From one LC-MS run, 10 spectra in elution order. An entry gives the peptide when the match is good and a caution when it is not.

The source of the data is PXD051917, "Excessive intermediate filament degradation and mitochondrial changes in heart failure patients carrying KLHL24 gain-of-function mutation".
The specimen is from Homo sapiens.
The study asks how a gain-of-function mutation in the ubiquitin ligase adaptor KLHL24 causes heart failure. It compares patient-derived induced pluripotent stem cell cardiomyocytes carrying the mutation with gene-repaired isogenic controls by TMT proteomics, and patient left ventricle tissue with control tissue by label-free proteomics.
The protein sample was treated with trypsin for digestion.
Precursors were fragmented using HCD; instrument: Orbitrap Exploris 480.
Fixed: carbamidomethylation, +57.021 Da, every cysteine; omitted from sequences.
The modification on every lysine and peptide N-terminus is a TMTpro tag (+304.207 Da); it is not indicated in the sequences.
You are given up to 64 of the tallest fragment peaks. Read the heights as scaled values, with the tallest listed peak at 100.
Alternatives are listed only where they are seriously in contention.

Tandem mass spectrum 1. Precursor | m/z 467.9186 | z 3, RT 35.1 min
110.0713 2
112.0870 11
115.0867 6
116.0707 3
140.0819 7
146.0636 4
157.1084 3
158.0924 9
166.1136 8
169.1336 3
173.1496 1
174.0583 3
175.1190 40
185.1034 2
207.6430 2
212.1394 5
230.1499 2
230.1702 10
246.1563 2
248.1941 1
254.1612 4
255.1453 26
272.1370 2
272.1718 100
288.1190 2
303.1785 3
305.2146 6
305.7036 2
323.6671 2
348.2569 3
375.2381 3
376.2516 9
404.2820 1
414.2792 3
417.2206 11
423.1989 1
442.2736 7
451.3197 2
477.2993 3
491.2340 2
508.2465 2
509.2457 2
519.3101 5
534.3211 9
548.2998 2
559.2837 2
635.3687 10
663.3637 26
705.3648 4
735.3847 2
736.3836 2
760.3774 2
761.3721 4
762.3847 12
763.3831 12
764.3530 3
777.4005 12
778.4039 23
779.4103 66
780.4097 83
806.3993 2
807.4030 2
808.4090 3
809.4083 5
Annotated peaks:
175.1190 → y1 +R
246.1563 → y2 +A
764.3530 → y7
442.2736 → b1 +H
157.1084 → y1-H2O
158.0924 → y1-NH3
414.2792 → a1
110.0713 → imm. H
112.0870 → imm. R-NH3
305.2146 → whole tag
Sequence: HPVSTSENAR
Confidence: 0.90
Next best: none found
Precursor error: +0.5 ppm | Stretches of unproven order: P2-V3, S4-N8

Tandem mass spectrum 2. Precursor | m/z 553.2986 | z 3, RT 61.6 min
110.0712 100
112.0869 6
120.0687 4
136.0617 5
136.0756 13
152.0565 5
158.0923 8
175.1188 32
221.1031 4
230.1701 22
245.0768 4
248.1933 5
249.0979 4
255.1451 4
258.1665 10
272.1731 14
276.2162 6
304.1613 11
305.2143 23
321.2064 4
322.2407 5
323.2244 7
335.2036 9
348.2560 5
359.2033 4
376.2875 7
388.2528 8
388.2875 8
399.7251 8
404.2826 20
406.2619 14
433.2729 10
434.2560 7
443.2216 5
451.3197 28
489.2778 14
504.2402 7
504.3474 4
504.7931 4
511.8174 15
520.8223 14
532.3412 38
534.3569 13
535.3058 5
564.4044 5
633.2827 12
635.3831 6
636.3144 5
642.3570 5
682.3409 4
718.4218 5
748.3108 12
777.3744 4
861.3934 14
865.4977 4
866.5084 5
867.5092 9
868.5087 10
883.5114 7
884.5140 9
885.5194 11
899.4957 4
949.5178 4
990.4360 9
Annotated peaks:
175.1188 → y1 +R
272.1731 → y2 +P
642.3570 → y5 +LQE
899.4957 → y8 +GSL
406.2619 → b1 +T
158.0923 → y1-NH3
255.1451 → y2-NH3
443.2216 → b6-H2O 2+
110.0712 → imm. H
112.0869 → imm. R-NH3
305.2143 → whole tag
Sequence: THSEGSLLQEPR
Confidence: 0.90
Next best: none found
Precursor error: -1.0 ppm | Stretches of unproven order: H2-E4, G5-L7, L8-E10
Likely also present: VQHELDEAEER [z=3] - y2 304.1613, y4 504.2402, b2 532.3412, y5 633.2827, y6 748.3108, y7 861.3934, y8 990.4360

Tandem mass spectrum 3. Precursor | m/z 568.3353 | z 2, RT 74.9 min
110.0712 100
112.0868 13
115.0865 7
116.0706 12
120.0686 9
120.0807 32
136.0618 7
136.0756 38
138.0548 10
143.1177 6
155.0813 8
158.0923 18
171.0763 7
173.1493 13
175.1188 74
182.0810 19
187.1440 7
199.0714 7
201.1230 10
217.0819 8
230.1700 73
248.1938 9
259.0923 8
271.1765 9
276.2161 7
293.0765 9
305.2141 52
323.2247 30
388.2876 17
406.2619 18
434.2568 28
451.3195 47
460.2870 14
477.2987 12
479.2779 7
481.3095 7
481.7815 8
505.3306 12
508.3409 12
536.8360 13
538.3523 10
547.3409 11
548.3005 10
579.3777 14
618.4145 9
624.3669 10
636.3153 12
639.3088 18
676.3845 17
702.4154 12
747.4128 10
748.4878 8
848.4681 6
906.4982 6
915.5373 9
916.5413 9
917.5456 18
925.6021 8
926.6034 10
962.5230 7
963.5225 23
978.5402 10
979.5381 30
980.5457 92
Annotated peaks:
175.1188 → y1 +R
460.2870 → y4 +ATL
702.4154 → y6 +LE
434.2568 → b1 +E
547.3409 → b2 +L
676.3845 → b3 +E
848.4681 → b5 +AT
158.0923 → y1-NH3
271.1765 → y2-NH3
406.2619 → a1
112.0868 → imm. R-NH3
305.2141 → whole tag
Sequence: ELEATLR
Confidence: 0.95
Next best: none found
Precursor error: -0.8 ppm | Stretches of unproven order: A4-T5

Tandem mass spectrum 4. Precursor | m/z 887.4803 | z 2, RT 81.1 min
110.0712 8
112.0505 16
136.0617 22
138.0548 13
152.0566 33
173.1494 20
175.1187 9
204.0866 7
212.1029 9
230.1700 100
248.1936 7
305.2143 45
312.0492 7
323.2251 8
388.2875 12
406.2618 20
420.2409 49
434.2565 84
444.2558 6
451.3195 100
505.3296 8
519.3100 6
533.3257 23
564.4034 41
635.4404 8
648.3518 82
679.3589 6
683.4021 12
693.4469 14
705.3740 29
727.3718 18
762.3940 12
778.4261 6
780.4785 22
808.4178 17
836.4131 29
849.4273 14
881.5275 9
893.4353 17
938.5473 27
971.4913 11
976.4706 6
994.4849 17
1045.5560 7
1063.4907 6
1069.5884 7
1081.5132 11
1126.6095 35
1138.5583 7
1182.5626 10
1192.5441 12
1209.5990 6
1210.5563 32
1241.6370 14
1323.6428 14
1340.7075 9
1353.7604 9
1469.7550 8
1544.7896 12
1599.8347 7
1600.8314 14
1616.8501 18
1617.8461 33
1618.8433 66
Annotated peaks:
451.3195 → y1 +K
564.4034 → y2 +I
693.4469 → y3 +E
780.4785 → y4 +S
881.5275 → y5 +T
938.5473 → y6 +G
1069.5884 → y7 +M
1126.6095 → y8 +G
1241.6370 → y9 +D
1340.7075 → y10 +V
434.2565 → b1 +E
533.3257 → b2 +V
648.3518 → b3 +D
705.3740 → b4 +G
836.4131 → b5 +M
893.4353 → b6 +G
994.4849 → b7 +T
1081.5132 → b8 +S
1210.5563 → b9 +E
1323.6428 → b10 +I
976.4706 → b7-H2O
1192.5441 → b9-H2O
406.2618 → a1
505.3296 → a2
808.4178 → a5
1182.5626 → a9
305.2143 → whole tag
Sequence: EVDGMGTSEIK
Confidence: 0.99
Next best: none found
Precursor error: -0.8 ppm | Stretches of unproven order: none

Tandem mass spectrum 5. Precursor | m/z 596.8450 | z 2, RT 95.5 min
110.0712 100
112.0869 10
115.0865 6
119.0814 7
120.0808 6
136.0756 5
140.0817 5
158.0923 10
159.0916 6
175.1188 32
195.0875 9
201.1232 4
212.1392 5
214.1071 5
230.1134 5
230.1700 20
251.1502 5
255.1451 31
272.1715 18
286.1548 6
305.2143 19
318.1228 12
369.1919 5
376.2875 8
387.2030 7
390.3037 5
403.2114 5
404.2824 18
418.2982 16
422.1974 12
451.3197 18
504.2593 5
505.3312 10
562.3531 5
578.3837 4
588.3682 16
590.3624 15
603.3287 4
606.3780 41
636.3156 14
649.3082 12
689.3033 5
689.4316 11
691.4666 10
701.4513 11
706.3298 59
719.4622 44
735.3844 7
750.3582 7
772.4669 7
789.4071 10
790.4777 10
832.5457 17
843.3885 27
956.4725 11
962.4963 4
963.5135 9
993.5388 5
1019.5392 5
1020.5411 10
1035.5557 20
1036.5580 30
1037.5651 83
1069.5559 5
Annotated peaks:
175.1188 → y1 +R
272.1715 → y2 +P
403.2114 → y3 +M
504.2593 → y4 +T
603.3287 → y5 +V
789.4071 → y6 +W
404.2824 → b1 +V
590.3624 → b2 +W
689.4316 → b3 +V
790.4777 → b4 +T
158.0923 → y1-NH3
255.1451 → y2-NH3
772.4669 → b4-H2O
376.2875 → a1
112.0869 → imm. R-NH3
159.0916 → imm. W
305.2143 → whole tag
Sequence: VWVTMPR
Confidence: 0.99
Next best: none found
Precursor error: -0.4 ppm | Stretches of unproven order: none

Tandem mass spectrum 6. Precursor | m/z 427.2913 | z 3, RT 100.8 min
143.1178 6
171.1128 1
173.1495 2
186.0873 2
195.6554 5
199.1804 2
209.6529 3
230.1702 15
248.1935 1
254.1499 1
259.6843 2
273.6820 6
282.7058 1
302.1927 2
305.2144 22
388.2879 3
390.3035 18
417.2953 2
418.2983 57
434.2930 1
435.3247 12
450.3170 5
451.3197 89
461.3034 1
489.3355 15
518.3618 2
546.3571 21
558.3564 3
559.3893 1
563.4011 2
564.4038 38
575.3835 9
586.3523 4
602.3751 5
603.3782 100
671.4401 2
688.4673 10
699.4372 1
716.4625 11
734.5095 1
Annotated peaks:
451.3197 → y1 +K
564.4038 → y2 +L
282.7058 → y2 2+
734.5095 → y4 +GI
489.3355 → b2 +AL
546.3571 → b3 +G
603.3782 → b4 +G
716.4625 → b5 +I
434.2930 → y1-NH3
518.3618 → a3
575.3835 → a4
688.4673 → a5
143.1178 → internal-LG-CO
171.1128 → internal-LG
305.2144 → whole tag
Sequence: ALGGILK
Confidence: 0.75
Next best: ALGGLLK (confidence 0.10); AIGGIIK (confidence 0.10)
I/L variants: identical fragment masses.

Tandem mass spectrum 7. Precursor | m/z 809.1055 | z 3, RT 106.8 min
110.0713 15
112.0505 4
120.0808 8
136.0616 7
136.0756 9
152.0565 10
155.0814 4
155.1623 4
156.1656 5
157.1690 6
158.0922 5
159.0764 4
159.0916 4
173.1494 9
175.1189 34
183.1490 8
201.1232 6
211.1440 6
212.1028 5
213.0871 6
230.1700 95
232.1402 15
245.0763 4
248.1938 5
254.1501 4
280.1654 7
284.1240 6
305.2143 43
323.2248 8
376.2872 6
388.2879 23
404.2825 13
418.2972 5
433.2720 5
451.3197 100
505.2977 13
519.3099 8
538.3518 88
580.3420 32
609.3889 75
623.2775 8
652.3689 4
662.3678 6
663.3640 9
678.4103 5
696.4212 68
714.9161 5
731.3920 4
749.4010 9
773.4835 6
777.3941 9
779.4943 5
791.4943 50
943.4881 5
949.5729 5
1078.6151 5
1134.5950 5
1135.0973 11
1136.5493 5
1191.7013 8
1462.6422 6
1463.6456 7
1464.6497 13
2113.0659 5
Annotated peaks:
175.1189 → y1 +R
949.5729 → y5
1078.6151 → y6 +E
1191.7013 → y7 +L
404.2825 → b1 +V
519.3099 → b2 +D
777.3941 → b4 +EE
158.0922 → y1-NH3
376.2872 → a1
749.4010 → a4
305.2143 → whole tag
Sequence: VDEETQEVLENLKDR
Confidence: 0.90
Next best: none found
Precursor error: -1.9 ppm | Stretches of unproven order: T5-V8, N11-D14

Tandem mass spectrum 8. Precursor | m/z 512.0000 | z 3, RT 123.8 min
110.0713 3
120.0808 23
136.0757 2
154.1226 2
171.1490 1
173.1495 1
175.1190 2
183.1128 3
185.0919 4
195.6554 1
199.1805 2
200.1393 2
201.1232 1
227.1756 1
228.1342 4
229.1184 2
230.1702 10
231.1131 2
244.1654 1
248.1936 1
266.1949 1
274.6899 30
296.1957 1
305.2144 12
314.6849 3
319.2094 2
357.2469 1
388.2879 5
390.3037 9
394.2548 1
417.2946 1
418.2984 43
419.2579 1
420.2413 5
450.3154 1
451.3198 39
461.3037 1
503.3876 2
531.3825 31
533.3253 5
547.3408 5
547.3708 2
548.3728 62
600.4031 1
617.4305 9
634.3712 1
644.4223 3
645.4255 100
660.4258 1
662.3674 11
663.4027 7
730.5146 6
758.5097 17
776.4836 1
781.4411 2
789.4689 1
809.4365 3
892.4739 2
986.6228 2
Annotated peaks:
451.3198 → y1 +K
548.3728 → y2 +P
274.6899 → y2 2+
663.4027 → y3 +D
776.4836 → y4 +L
418.2984 → b1 +L
531.3825 → b2 +L
645.4255 → b3 +N
758.5097 → b4 +I
986.6228 → b6 +LD
390.3037 → a1
503.3876 → a2
617.4305 → a3
730.5146 → a4
199.1805 → internal-IL-CO
200.1393 → internal-LN-CO
201.1232 → internal-LD-CO
227.1756 → internal-IL
228.1342 → internal-LN
229.1184 → internal-LD
305.2144 → whole tag
Sequence: LLNILDPK
Confidence: 0.99
Next best: none found
Precursor error: -0.4 ppm | Stretches of unproven order: none

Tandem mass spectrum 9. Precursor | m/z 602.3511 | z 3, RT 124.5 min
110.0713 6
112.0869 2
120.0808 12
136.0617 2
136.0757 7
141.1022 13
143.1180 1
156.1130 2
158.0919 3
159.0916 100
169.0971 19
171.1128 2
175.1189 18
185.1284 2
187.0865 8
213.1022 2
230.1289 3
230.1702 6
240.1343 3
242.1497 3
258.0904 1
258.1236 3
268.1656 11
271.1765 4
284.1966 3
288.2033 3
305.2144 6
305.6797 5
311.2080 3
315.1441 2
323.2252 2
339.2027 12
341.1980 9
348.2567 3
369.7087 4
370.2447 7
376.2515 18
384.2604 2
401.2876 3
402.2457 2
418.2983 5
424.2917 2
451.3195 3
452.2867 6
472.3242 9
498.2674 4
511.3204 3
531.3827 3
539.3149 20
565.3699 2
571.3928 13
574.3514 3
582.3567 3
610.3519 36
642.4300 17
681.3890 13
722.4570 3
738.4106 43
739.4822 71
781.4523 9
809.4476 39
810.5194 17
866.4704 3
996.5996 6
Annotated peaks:
175.1189 → y1 +R
288.2033 → y2 +L
401.2876 → y3 +L
472.3242 → y4 +A
571.3928 → y5 +V
642.4300 → y6 +A
739.4822 → y7 +P
370.2447 → y7 2+
810.5194 → y8 +A
996.5996 → y9 +W
376.2515 → b1 +A
539.3149 → b2 +Y
610.3519 → b3 +A
681.3890 → b4 +A
738.4106 → b5 +G
809.4476 → b6 +A
158.0919 → y1-NH3
271.1765 → y2-NH3
384.2604 → y3-NH3
722.4570 → y7-NH3
348.2567 → a1
511.3204 → a2
582.3567 → a3
781.4523 → a6
141.1022 → internal-AP-CO
143.1180 → internal-AV-CO
169.0971 → internal-AP
171.1128 → internal-AV
185.1284 → internal-AL
230.1289 → internal-AW-CO
240.1343 → internal-APA
242.1497 → internal-AVA
258.1236 → internal-AW
268.1656 → internal-PAV
284.1966 → internal-VAL
315.1441 → internal-GAW
339.2027 → internal-APAV
452.2867 → internal-PAVAL
565.3699 → internal-PAVALL
112.0869 → imm. R-NH3
136.0757 → imm. Y
159.0916 → imm. W
305.2144 → whole tag
Sequence: AYAAGAWAPAVALLR
Confidence: 0.99
Next best: none found
Precursor error: -0.3 ppm | Stretches of unproven order: none

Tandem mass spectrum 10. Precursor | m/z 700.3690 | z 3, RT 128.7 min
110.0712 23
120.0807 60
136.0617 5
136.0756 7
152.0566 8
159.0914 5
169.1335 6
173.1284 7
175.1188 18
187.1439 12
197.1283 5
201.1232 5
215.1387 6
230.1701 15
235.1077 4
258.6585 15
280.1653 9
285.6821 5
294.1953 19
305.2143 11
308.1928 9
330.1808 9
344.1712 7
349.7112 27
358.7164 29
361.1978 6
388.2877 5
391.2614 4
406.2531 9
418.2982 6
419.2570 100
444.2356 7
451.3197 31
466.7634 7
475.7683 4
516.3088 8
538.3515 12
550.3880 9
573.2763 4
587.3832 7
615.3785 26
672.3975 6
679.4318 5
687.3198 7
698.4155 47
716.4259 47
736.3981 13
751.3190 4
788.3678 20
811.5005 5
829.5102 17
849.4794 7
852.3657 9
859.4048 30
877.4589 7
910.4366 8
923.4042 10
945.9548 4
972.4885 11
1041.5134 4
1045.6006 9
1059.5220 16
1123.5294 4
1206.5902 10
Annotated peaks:
175.1188 → y1 +R
361.1978 → y2 +W
751.3190 → y5 +NEM(ox)
852.3657 → y6 +T
923.4042 → y7 +A
1123.5294 → y9 +SL
419.2570 → b1 +N
516.3088 → b2 +P
615.3785 → b3 +V
716.4259 → b4 +T
829.5102 → b5 +I
344.1712 → y2-NH3
444.2356 → y3-CH4SO
573.2763 → y4-CH4SO
687.3198 → y5-CH4SO
788.3678 → y6-CH4SO
859.4048 → y7-CH4SO
972.4885 → y8-CH4SO
1059.5220 → y9-CH4SO
1206.5902 → y10-CH4SO
698.4155 → b4-H2O
811.5005 → b5-H2O
1045.6006 → b7-H2O
391.2614 → a1
587.3832 → a3
169.1335 → internal-PV-CO
173.1284 → internal-VT-CO
187.1439 → internal-TI-CO
197.1283 → internal-PV
201.1232 → internal-VT
215.1387 → internal-TI
235.1077 → internal-FS
120.0807 → imm. F
159.0914 → imm. W
305.2143 → whole tag
Sequence: NPVTIFSLATNEM(ox)WR
Confidence: 0.99
Next best: none found
Precursor error: +0.5 ppm | Stretches of unproven order: S7-L8, N11-M13